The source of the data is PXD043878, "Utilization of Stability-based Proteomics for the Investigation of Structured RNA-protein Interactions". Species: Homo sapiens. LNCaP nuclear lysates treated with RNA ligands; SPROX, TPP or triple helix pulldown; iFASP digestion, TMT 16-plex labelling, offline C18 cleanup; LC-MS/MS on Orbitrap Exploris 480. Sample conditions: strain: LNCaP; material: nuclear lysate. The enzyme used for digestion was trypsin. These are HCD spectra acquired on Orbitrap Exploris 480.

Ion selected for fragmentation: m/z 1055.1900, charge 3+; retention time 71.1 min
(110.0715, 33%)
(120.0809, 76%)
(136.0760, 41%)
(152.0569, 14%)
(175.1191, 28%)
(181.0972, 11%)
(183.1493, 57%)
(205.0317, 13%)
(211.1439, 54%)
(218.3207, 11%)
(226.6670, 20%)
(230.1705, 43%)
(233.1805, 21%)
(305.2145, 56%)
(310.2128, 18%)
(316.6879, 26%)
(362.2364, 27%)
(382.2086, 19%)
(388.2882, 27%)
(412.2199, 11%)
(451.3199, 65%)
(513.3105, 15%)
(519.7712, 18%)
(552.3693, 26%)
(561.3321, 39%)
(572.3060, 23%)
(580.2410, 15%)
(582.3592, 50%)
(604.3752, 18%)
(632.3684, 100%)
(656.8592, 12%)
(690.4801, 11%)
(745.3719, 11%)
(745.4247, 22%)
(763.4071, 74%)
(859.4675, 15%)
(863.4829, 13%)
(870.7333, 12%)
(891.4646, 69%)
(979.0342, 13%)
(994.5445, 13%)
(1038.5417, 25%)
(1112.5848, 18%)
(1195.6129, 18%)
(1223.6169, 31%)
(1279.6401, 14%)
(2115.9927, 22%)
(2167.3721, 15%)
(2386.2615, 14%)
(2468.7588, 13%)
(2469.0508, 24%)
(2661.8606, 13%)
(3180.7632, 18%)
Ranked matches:
1) [TMTpro]-GAQAMQFGQPLVFDM[Oxidation]AYENYMK[TMTpro], near certain, 99%
Modifications: a TMTpro tag on the N-terminus, oxidation on M15 and a TMTpro tag on K22; Calculated monoisotopic mass: 3162.5474 Da; Precursor error: +0.2 ppm; Share of listed intensity explained: 59%; Bonds covered: 11 of 21; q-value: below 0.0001; Source protein: tRNA methyltransferase 10 homolog C (TRMT10C, Q7L0Y3); Residues the ladder does not order: A2-Q3, G8-Q9, P10-E18
Marked peaks: [(451.3199, "y(1)"), (582.3592, "y(2)"), (745.4247, "y(3)"), (859.4675, "y(4)"), (362.2364, "b(1)"), (561.3321, "b(3)"), (632.3684, "b(4)"), (763.4071, "b(5)"), (891.4646, "b(6)"), (1038.5417, "b(7)"), (1223.6169, "b(9)"), (604.3752, "a(4)"), (183.1493, "PL-CO internal"), (211.1439, "PL internal"), (310.2128, "PLV internal"), (572.3060, "PLVFD internal"), (120.0809, "Imm-F"), (136.0760, "Imm-Y"), (305.2145, "tag ion")]